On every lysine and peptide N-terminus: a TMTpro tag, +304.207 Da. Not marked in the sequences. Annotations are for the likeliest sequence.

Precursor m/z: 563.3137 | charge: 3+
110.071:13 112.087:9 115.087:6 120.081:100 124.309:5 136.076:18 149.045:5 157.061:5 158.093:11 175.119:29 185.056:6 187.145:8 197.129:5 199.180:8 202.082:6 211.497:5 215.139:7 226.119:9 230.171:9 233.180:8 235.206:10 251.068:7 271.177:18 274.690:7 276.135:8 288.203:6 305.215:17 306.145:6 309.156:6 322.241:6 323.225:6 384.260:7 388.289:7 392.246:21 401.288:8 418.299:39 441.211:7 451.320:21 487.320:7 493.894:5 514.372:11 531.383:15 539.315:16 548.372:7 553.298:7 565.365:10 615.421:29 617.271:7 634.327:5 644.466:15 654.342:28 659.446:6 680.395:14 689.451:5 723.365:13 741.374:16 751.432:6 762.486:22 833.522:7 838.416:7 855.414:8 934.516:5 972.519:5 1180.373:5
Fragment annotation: 175.119 is y1 | 288.203 is y2 | 401.288 is y3 | 514.372 is y4 | 615.421 is y5 | 762.486 is y6 | 833.522 is y7 | 392.246 is b1 | 539.315 is b2 | 654.342 is b3 | 741.374 is b4 | 855.414 is b5 | 158.093 is y1-NH3 | 271.177 is y2-NH3 | 384.260 is y3-NH3 | 723.365 is b4-H2O | 187.145 is int(TL-CO) | 197.129 is int(TL-H2O) | 202.082 is int(SN) | 215.139 is int(TL) | 112.087 is immonium R-NH3 | 120.081 is immonium F | 305.215 is whole tag
Proposed peptide: SFDSNAFTLLLR
Assignment confidence: confident, 99%
Monoisotopic mass: 1686.9266 Da
Error: -4.3 ppm
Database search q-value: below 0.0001

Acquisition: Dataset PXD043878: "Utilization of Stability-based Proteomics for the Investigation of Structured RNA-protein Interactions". Sample organism: Homo sapiens. Sample conditions: strain: LNCaP; material: nuclear lysate. Proteins were cut into peptides with trypsin. Fragmentation by HCD; spectra measured on Orbitrap Exploris 480.